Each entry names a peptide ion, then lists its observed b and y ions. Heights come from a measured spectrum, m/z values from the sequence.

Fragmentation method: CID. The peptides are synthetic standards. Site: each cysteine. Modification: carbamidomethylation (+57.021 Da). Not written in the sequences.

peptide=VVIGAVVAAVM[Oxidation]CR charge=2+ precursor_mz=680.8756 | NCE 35
    199.144 [1] <b2>
    312.228 [3] <b3>
    335.150 [15] <y2>
    369.250 [2] <b4>
    411.702 [4] <y7^2>
    440.287 [13] <b5>
    461.236 [2] <y8^2>
    482.185 [56] <y3>
    496.754 [3] <y9^2>
    525.265 [10] <y10^2>
    539.355 [31] <b6>
    581.253 [96] <y4>
    631.341 [7] <y12^2>
    638.424 [49] <b7>
    652.291 [100] <y5>
    709.461 [44] <b8>
    723.328 [64] <y6>
    780.498 [55] <b9>
    822.396 [52] <y7>
    879.566 [41] <b10>
    921.464 [25] <y8>
    992.502 [5] <y9>
    1026.602 [38] <b11>
    1049.523 [33] <y10>
    1162.607 [5] <y11>
    1186.632 [8] <b12>

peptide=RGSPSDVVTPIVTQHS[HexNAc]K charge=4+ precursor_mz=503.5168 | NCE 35
    199.611 [1] <b4^2>
    214.130 [1] <b2>
    243.127 [4] <b5^2>
    300.640 [4] <b6^2>
    301.162 [4] <b3>
    350.175 [28] <b7^2>
    351.674 [2] <y4^2>
    371.536 [6] <y8^3>
    398.215 [1] <b4>
    399.709 [26] <b8^2>
    405.219 [16] <y9^3>
    438.242 [12] <y10^3>
    450.233 [30] <b9^2>
    451.733 [4] <y6^2>
    471.265 [18] <y11^3>
    485.247 [14] <b5>
    555.301 [4] <b11^2>
    556.801 [58] <y8^2>
    600.274 [32] <b6>
    604.835 [4] <b12^2>
    607.325 [82] <y9^2>
    618.986 [1] <y16^3>
    655.359 [2] <b13^2>
    656.859 [100] <y10^2>
    699.342 [18] <b7>
    706.393 [12] <y11^2>
    763.907 [13] <y12^2>
    798.410 [4] <b8>
    803.389 [1] <y5>

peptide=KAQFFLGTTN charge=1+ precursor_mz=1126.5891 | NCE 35
    328.198 [7] <b3>
    475.266 [17] <b4>
    505.262 [10] <y5>
    622.335 [41] <b5>
    652.330 [17] <y6>
    735.419 [100] <b6>
    792.440 [32] <b7>
    799.398 [7] <y7>
    893.488 [59] <b8>
    927.457 [5] <y8>
    994.536 [39] <b9>
    998.494 [2] <y9>

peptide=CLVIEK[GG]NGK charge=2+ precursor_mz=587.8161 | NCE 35
    204.134 [2] <y2>
    274.122 [39] <b2>
    318.177 [8] <y3>
    345.182 [9] <y5^2>
    373.190 [79] <b3>
    401.725 [3] <y6^2>
    451.259 [3] <y7^2>
    486.274 [13] <b4>
    507.801 [3] <y8^2>
    514.763 [2] <b8^2>
    560.315 [30] <y4>
    615.317 [7] <b5>
    689.358 [58] <y5>
    802.442 [100] <y6>
    857.455 [6] <b6>
    901.510 [70] <y7>
    971.498 [3] <b7>
    1028.519 [4] <b8>

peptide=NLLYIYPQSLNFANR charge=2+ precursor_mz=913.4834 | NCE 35
    341.218 [10] <b3>
    360.199 [2] <y3>
    411.217 [1] <y7^2>
    475.246 [2] <y8^2>
    504.282 [20] <b4>
    507.267 [3] <y4>
    523.773 [2] <y9^2>
    605.304 [3] <y10^2>
    617.366 [17] <b5>
    621.310 [12] <y5>
    661.846 [3] <y11^2>
    734.394 [4] <y6>
    743.378 [10] <y12^2>
    780.429 [33] <b6>
    799.920 [16] <y13^2>
    821.426 [14] <y7>
    856.462 [3] <y14^2>
    877.482 [13] <b7>
    949.485 [4] <y8>
    1005.540 [4] <b8>
    1046.538 [100] <y9>
    1092.572 [1] <b9>
    1205.656 [9] <b10>
    1209.601 [72] <y10>
    1319.699 [5] <b11>
    1322.685 [22] <y11>
    1466.768 [3] <b12>
    1485.749 [15] <y12>
    1537.805 [1] <b13>
    1598.833 [4] <y13>
    1651.848 [3] <b14>

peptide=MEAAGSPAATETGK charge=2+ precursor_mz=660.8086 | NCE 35
    204.134 [1] <y2>
    261.090 [18] <b2>
    305.182 [4] <y3>
    332.127 [27] <b3>
    403.165 [18] <b4>
    434.225 [5] <y4>
    460.186 [7] <b5>
    530.767 [23] <y12^2>
    535.272 [11] <y5>
    547.218 [25] <b6>
    595.288 [5] <y13^2>
    606.309 [6] <y6>
    644.271 [2] <b7>
    677.346 [3] <y7>
    715.308 [2] <b8>
    774.399 [100] <y8>
    786.345 [5] <b9>
    861.431 [24] <y9>
    887.393 [3] <b10>
    918.453 [76] <y10>
    989.490 [30] <y11>
    1016.435 [3] <b11>
    1060.527 [45] <y12>
    1117.483 [2] <b12>
    1189.570 [2] <y13>

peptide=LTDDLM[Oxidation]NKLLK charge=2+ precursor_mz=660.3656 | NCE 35
    215.139 [8] <b2>
    260.197 [25] <y2>
    373.281 [25] <y3>
    438.273 [17] <y7^2>
    445.193 [25] <b4>
    495.786 [67] <y8^2>
    530.771 [17] <b9^2>
    553.300 [100] <y9^2>
    558.277 [8] <b5>
    603.824 [92] <y10^2>
    615.419 [25] <y5>
    762.454 [33] <y6>
    875.538 [42] <y7>
    947.450 [17] <b8>
    990.565 [17] <y8>
    1060.534 [42] <b9>
    1105.592 [42] <y9>
    1173.618 [67] <b10>

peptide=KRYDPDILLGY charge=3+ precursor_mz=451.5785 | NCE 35
    182.081 [12] <y1>
    239.103 [18] <y2>
    352.187 [4] <y3>
    501.274 [17] <b8^2>
    557.816 [87] <b9^2>
    586.327 [100] <b10^2>

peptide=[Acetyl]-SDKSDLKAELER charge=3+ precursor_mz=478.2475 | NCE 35
    175.119 [2] <y1>
    304.162 [1] <y2>
    309.166 [1] <y5^2>
    373.172 [7] <b3>
    417.246 [7] <y3>
    429.756 [100] <y7^2>
    444.227 [3] <b8^2>
    460.204 [1] <b4>
    530.785 [6] <y9^2>
    546.288 [7] <y4>
    575.231 [46] <b5>
    594.833 [2] <y10^2>
    617.325 [31] <y5>
    652.346 [4] <y11^2>
    688.315 [4] <b6>
    816.410 [2] <b7>

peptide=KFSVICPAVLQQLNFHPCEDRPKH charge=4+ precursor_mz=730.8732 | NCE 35
    269.166 [2] <y4^2>
    368.197 [4] <b6^2>
    381.224 [4] <y3>
    416.723 [4] <b7^2>
    452.241 [12] <b8^2>
    462.271 [6] <b4>
    471.217 [1] <y7^2>
    479.554 [2] <y11^3>
    501.776 [18] <b9^2>
    517.249 [1] <y12^3>
    519.743 [6] <y8^2>
    537.326 [4] <y4>
    558.318 [9] <b10^2>
    559.935 [7] <y13^3>
    575.355 [14] <b5>
    588.272 [9] <y9^2>
    602.622 [10] <y14^3>
    622.347 [6] <b11^2>
    628.338 [8] <b16^3>
    640.316 [27] <y15^3>
    652.353 [3] <y5>
    660.689 [2] <b17^3>
    661.807 [6] <y10^2>
    673.339 [9] <y16^3>
    686.376 [14] <b12^2>
    714.033 [5] <b18^3>
    718.828 [38] <y11^2>
    735.386 [7] <b6>
    742.918 [1] <b13^2>
    757.047 [1] <b19^3>
    775.370 [70] <y12^2>
    781.395 [2] <y6>
    782.713 [15] <y19^3>
    795.389 [1] <b20^3>
    799.940 [2] <b14^2>
    820.407 [3] <y20^3>
    832.439 [3] <b7>
    839.399 [73] <y13^2>
    847.423 [2] <b21^3>
    853.430 [2] <y21^3>
    873.474 [9] <b15^2>
    879.774 [2] <b22^3>
    882.441 [10] <y22^3>
    903.476 [100] <b8>
    922.472 [77] <b23^3>
    931.464 [7] <y23^3>
    941.426 [2] <y7>
    942.003 [12] <b16^2>
    959.971 [84] <y15^2>
    990.530 [2] <b17^2>
    1002.544 [42] <b9>
    1009.505 [26] <y16^2>
    1038.479 [4] <y8>
    1093.550 [14] <y18^2>
    1115.628 [11] <b10>
    1173.565 [3] <y19^2>
    1192.580 [4] <b20^2>
    1243.687 [3] <b11>
    1319.157 [2] <b22^2>

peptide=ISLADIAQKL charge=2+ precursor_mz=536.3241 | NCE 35
    201.123 [29] <b2>
    260.197 [60] <y2>
    314.207 [6] <b3>
    379.724 [2] <y7^2>
    385.245 [26] <b4>
    388.255 [25] <y3>
    436.266 [46] <y8^2>
    459.293 [46] <y4>
    470.777 [70] <b9^2>
    479.782 [36] <y9^2>
    500.271 [45] <b5>
    572.377 [34] <y5>
    613.356 [66] <b6>
    684.393 [18] <b7>
    687.404 [71] <y6>
    758.441 [67] <y7>
    812.451 [100] <b8>
    871.525 [99] <y8>
    940.546 [41] <b9>
    958.557 [34] <y9>

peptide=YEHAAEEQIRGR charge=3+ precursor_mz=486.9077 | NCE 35
    293.113 [7] <b2>
    315.196 [7] <y5^2>
    379.717 [15] <y6^2>
    430.172 [15] <b3>
    444.238 [7] <y7^2>
    479.699 [30] <b8^2>
    501.209 [4] <b4>
    515.275 [59] <y9^2>
    583.805 [100] <y10^2>
    648.326 [9] <y11^2>
    701.289 [2] <b6>